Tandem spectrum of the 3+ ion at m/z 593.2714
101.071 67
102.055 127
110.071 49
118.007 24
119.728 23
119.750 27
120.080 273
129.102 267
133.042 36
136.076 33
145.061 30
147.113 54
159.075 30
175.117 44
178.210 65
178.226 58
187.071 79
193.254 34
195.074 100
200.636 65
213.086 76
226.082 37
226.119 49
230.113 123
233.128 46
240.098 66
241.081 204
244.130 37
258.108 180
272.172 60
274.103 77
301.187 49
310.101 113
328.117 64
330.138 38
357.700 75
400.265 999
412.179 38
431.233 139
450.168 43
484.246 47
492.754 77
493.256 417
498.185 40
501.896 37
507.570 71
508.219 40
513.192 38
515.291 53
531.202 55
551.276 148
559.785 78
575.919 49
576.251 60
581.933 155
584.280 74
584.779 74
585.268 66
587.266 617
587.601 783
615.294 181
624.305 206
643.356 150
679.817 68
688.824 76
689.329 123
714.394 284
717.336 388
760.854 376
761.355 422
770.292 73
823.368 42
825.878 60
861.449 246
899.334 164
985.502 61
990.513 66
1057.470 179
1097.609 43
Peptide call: QESGEEQEFAQDPRK, 99%
Modified residues: none
Formula: C73H112N22O30
Matched intensity: 76%
Bonds covered: 12 of 14
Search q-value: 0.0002
Specificity: one end was not made by the enzyme
Marked peaks:
mz,ion
101.071,a1+
102.055,immonium E
120.080,immonium F
129.102,y1-H2O+
145.061,internal SG
147.113,y1+
159.075,internal GE-CO
187.071,internal GE
200.636,y3++
213.086,internal DP
230.113,a2+
240.098,b2-H2O+
241.081,b2-NH3+
258.108,b2+
274.103,internal ESG
328.117,b3-NH3+
357.700,y6++
400.265,y3+
412.179,internal AQDP
431.233,y7++
507.570,y13+++
513.192,b5-H2O+
515.291,y4+
531.202,b5+
551.276,y9-NH3++
559.785,y9++
587.266,prec-H2O+++
587.601,prec-NH3+++
615.294,y10-H2O++
624.305,y10++
643.356,y5+
679.817,y11-H2O++
688.824,y11++
689.329,y11++ M+1
714.394,y6+
717.336,y12++
760.854,y13++
761.355,y13++ M+1
770.292,b7-H2O+
861.449,y7+
899.334,b8-H2O+
990.513,y8+

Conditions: Recorded for this sample: run type: standard; material: synthetic tryptic peptide pool. MS2 spectra: HCD, acquired on Orbitrap Fusion ETD. No biological sample was used; the peptides were synthesised.